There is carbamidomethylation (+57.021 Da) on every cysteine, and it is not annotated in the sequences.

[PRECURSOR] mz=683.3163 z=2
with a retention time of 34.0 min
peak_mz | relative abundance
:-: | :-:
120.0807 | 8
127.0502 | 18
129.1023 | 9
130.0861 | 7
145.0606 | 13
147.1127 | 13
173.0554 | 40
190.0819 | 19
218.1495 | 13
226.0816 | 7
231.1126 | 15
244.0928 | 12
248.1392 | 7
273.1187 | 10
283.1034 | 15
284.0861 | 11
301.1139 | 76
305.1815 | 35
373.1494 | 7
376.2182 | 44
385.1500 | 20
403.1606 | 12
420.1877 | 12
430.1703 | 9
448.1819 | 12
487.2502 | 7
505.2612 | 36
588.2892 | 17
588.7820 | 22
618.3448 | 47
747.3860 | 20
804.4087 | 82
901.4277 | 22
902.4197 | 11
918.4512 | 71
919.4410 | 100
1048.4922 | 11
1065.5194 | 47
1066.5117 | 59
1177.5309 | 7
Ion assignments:
120.0807	F immonium
129.1023	y1-H2O
130.0861	y1-NH3
145.0606	a2
147.1127	y1
173.0554	b2
218.1495	y2
244.0928	internal-DQ
273.1187	a3
283.1034	b3-H2O
284.0861	b3-NH3
301.1139	b3
305.1815	y3
376.2182	y4
420.1877	a4
430.1703	b4-H2O
448.1819	b4
487.2502	y5-H2O
505.2612	y5
588.2892	y11-H2O 2+
588.7820	y11-NH3 2+
618.3448	y6
747.3860	y7
804.4087	y8
901.4277	y9-NH3
918.4512	y9
1048.4922	y10-NH3
1065.5194	y10
Candidates, best first:
- GDQFNGELEASAK, 99%
Modifications: none | Share of listed intensity explained: 72% | Bonds covered: 11 of 12 | Source protein: Bcl-2-like protein 15 (BCL2L15, Q5TBC7) | Position in protein: 61-73 | Measured neutral mass: 1364.618 Da

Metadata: Organism of origin: Homo sapiens. The fragments were produced by HCD.